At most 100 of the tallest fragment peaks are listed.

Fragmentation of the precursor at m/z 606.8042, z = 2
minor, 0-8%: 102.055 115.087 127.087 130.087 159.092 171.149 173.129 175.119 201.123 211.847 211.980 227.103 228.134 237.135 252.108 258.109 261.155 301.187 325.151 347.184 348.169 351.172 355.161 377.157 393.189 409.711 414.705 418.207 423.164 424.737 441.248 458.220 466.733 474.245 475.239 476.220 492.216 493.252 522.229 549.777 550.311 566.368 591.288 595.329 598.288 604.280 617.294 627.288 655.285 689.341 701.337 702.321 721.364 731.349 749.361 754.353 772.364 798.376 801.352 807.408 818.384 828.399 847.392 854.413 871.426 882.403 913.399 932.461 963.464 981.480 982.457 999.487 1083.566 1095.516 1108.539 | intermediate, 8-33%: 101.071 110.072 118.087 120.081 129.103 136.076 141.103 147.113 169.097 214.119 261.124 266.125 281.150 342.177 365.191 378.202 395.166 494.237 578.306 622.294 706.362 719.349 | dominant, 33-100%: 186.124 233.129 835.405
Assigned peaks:
m/z 101.071: immonium Q
m/z 102.055: immonium E
m/z 110.072: immonium H
m/z 118.087: y1
m/z 136.076: immonium Y
m/z 186.124: a2
m/z 214.119: b2
m/z 227.103: internal EP
m/z 228.134: internal VQ
m/z 233.129: internal PY-CO
m/z 237.135: internal VH
m/z 258.109: internal QE
m/z 261.124: internal PY
m/z 266.125: internal HQ
m/z 281.150: y2
m/z 325.151: b3-NH3
m/z 342.177: b3
m/z 355.161: internal QEP
m/z 365.191: internal QVH
m/z 377.157: internal HQE-H2O
m/z 378.202: y3
m/z 395.166: internal HQE
m/z 418.207: b7++
m/z 441.248: b4
m/z 458.220: b8-NH3++
m/z 466.733: b8++
m/z 493.252: internal QVHQ
m/z 494.237: internal VHQE
m/z 549.777: y9++
m/z 550.311: a5
m/z 578.306: b5
m/z 598.288: prec-NH3++
m/z 617.294: y5-H2O
m/z 689.341: b6-NH3
m/z 706.362: b6
m/z 754.353: y6-H2O
m/z 772.364: y6
m/z 807.408: a7
m/z 818.384: b7-NH3
m/z 835.405: b7
m/z 854.413: y7-NH3
m/z 871.426: y7
m/z 932.461: b8
m/z 981.480: y8-H2O
m/z 982.457: y8-NH3
m/z 999.487: y8
m/z 1095.516: b9
Candidate: NVQVHQEPYV [firm, 99%]
Theoretical neutral mass: 1211.5935 Da; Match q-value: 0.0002; Precursor neutral mass: 1211.594 Da; Residues the ladder does not order: none

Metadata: Sample origin: Saccharomyces cerevisiae. Sample details: material: affinity-purified protein complexes from cell lysate; medium: YPD rich medium; time: grown to OD600 1.0; extract: anti-FLAG or IgG bead affinity purification, on-bead trypsin digest. Digestion of the proteins employed trypsin. These are HCD spectra acquired on Q Exactive HF.